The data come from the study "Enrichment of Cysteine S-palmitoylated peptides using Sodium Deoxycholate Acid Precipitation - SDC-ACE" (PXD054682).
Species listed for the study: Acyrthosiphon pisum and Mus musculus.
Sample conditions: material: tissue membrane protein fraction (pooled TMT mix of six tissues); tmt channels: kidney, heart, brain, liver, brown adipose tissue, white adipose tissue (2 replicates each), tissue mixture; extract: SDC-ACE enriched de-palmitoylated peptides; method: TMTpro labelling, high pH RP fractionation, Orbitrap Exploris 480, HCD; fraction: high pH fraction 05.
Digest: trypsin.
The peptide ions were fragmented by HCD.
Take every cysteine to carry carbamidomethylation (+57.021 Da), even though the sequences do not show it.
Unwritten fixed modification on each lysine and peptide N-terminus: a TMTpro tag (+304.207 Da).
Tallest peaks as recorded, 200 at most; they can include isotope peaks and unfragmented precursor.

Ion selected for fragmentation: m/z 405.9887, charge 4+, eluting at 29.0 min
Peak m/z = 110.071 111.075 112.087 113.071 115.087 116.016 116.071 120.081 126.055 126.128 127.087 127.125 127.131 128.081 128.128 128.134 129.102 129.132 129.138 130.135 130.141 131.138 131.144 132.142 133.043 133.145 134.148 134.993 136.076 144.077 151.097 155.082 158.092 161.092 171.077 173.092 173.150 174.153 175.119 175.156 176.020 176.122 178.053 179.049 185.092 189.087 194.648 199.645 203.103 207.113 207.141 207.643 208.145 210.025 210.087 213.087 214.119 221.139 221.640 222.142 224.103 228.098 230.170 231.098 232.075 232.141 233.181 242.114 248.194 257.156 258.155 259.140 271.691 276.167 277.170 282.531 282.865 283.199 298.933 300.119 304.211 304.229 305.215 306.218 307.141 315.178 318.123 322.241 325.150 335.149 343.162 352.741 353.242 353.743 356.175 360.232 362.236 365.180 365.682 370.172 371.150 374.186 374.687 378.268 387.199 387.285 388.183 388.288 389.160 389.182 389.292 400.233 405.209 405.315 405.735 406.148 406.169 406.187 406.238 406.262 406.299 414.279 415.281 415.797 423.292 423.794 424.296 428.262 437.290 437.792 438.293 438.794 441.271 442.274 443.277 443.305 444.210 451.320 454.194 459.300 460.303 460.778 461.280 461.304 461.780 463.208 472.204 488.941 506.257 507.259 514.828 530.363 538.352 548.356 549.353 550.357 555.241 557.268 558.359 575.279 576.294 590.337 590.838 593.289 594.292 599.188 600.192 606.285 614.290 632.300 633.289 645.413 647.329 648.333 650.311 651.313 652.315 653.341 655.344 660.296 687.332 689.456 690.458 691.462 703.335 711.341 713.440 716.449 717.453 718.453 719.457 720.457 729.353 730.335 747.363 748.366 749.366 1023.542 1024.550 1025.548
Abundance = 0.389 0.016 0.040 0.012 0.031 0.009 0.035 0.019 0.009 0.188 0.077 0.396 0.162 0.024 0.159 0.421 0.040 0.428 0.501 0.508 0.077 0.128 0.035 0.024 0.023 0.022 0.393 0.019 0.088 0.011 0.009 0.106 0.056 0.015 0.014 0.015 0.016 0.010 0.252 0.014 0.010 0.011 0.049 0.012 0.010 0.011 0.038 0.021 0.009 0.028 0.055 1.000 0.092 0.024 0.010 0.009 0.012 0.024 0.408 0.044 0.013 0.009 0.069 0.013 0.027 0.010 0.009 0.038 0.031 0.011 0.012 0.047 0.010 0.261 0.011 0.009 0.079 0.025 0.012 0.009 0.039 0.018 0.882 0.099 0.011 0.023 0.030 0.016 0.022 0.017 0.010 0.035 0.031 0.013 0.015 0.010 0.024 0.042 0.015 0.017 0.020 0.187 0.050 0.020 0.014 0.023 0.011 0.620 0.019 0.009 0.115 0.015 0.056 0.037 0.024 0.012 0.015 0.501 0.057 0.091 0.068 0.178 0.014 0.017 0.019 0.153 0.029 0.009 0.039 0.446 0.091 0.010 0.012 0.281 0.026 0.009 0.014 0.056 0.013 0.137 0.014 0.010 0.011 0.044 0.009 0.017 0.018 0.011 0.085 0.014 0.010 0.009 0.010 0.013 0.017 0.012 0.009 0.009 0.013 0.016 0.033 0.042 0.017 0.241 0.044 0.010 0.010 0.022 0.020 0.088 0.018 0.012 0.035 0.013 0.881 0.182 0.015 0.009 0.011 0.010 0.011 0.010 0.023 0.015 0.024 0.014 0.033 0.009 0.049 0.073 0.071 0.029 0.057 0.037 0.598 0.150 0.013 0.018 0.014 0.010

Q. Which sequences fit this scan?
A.
#1 HKPGSTETR [confident]

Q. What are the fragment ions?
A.
175.119,y(1)
276.167,y(2)
506.257,y(4)
593.289,y(5)
650.311,y(6)
747.363,y(7)
374.186,y(7)++
590.337,y(8)++
442.274,b(1)
221.640,b(1)++
437.792,b(2)++
514.828,b(4)++
158.092,y(1)-NH3
258.155,y(2)-H2O
259.140,y(2)-NH3
387.199,y(3)-H2O
388.183,y(3)-NH3
575.279,y(5)-H2O
632.300,y(6)-H2O
633.289,y(6)-NH3
729.353,y(7)-H2O
730.335,y(7)-NH3
365.180,y(7)-H2O++
414.279,a(1)
127.087,int(PG-CO)
155.082,int(PG)
161.092,int(ST-CO)
171.077,int(ST-H2O)
189.087,int(ST)
203.103,int(TE-CO)
213.087,int(TE-H2O)
224.103,int(PGS-H2O)
231.098,int(TE)
242.114,int(PGS)
343.162,int(PGST)
472.204,int(PGSTE)
530.363,int(KP)
110.071,imm H
112.087,imm R-NH3
305.215,whole tag
126.128,tag reporter
127.125,tag reporter
127.131,tag reporter
128.128,tag reporter
128.134,tag reporter
129.132,tag reporter
129.138,tag reporter
130.135,tag reporter
130.141,tag reporter
131.138,tag reporter
131.144,tag reporter
132.142,tag reporter
133.145,tag reporter
134.148,tag reporter
111.075,imm H M+1
176.122,y(1) M+1
222.142,b(1)++ M+1
277.170,y(2) M+1
306.218,whole tag M+1
365.682,y(7)-H2O++ M+1
374.687,y(7)++ M+1
415.281,a(1) M+1
438.293,b(2)++ M+1
438.794,b(2)++ M+2
443.277,b(1) M+1
507.259,y(4) M+1
590.838,y(8)++ M+1
594.292,y(5) M+1
651.313,y(6) M+1
652.315,y(6) M+2
748.366,y(7) M+1
749.366,y(7) M+2

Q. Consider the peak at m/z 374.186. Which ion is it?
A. The identity of the m/z 374.186 peak is y(7)++: the last 7 residues (PGSTETR), charge 2+.